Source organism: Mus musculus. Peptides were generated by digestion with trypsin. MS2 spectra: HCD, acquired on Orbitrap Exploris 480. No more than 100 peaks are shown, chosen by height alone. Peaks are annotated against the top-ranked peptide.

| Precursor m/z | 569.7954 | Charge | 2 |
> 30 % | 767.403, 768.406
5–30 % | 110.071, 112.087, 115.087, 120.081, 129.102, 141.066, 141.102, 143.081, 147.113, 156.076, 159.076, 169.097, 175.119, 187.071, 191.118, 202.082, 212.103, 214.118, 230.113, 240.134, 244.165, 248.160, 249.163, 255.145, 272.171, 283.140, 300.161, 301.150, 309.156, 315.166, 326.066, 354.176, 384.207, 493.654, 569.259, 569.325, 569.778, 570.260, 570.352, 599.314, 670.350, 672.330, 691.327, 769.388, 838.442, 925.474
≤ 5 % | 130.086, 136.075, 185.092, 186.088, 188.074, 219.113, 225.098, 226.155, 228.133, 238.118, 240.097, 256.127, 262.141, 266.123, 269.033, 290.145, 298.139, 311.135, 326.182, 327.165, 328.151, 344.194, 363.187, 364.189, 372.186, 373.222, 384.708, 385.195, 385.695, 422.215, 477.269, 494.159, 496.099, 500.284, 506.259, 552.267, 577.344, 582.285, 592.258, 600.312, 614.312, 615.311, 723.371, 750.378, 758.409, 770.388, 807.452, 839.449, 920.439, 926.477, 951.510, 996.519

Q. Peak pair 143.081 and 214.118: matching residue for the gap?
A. Gap of 71.037 observed, consistent with residue mass 71.037 for alanine (A).

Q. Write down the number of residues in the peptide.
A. A total of 12 residues.

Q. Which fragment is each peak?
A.
m/z 767.403: y(7)
m/z 768.406: y(7)+i
m/z 283.140: b(4)-18
m/z 599.314: y(5)
m/z 143.081: b(2)
m/z 212.103: AAS-18 internal
m/z 214.118: b(3)
m/z 169.097: AP internal
m/z 925.474: y(9)
m/z 272.171: y(2)
m/z 175.119: y(1)
m/z 115.087: a(2)
m/z 301.150: b(4)
m/z 255.145: y(2)-17
m/z 838.442: y(8)
m/z 230.113: AAS internal
m/z 141.066: AS-18 internal
m/z 159.076: AS internal
m/z 240.134: APA internal
m/z 141.102: AP-28 internal
m/z 354.176: b(5)-18
m/z 670.350: y(6)
m/z 384.207: y(7)^2
m/z 112.087: R-17 immonium
m/z 373.222: y(3)
m/z 926.477: y(9)+i
m/z 996.519: y(10)
m/z 600.312: y(5)+i
m/z 256.127: SAP internal
m/z 327.165: y(6)-17^2
m/z 839.449: y(8)+i
m/z 238.118: SAP-18 internal
m/z 582.285: y(5)-17
m/z 298.139: APE internal
m/z 750.378: y(7)-17
m/z 372.186: b(5)
m/z 384.708: y(7)^2+i
m/z 328.151: PET internal
m/z 344.194: a(5)

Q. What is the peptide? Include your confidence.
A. AAASAPAPETPR
Estimated probability: 0.99
Runners-up: none found

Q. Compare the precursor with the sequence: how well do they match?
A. Error in ppm: -1.4 (calculated m/z 569.7962).

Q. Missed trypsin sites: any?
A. Missed cleavages: none.